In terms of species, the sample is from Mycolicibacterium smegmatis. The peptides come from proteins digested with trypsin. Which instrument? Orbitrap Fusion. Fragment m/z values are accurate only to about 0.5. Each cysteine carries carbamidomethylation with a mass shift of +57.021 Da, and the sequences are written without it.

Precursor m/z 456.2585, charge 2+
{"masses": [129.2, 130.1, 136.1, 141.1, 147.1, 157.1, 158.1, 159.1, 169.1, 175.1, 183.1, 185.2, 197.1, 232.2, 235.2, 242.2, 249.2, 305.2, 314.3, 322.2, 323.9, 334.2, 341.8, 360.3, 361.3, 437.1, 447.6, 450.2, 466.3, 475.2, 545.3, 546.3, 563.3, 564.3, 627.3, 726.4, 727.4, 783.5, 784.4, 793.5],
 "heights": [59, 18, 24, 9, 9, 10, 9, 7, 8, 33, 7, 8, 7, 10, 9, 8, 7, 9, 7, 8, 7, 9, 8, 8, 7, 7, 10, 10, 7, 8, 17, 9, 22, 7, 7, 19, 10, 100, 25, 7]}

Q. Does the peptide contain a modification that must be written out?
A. No reportable modification.

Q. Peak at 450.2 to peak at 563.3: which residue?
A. For a gap of 113.1, the match is leucine or isoleucine (L/I), with residue mass 113.1.

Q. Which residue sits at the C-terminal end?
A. R (arginine).

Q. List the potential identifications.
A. KGYLQFR
Probability correct: 0.99

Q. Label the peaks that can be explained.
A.
Y immonium 136.1
y1-H2O 157.1
b2-NH3 169.1
y1 175.1
y2-NH3 305.2
y2 322.2
y3 450.2
y4-H2O 545.3
y4 563.3
y4+i 564.3
y5 726.4
y5+i 727.4
y6 783.5
y6+i 784.4

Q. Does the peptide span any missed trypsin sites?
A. 1, namely after K1.

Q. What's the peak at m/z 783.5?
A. The peak at m/z 783.5 belongs to y6, i.e. the last 6 residues (GYLQFR), charge 1+.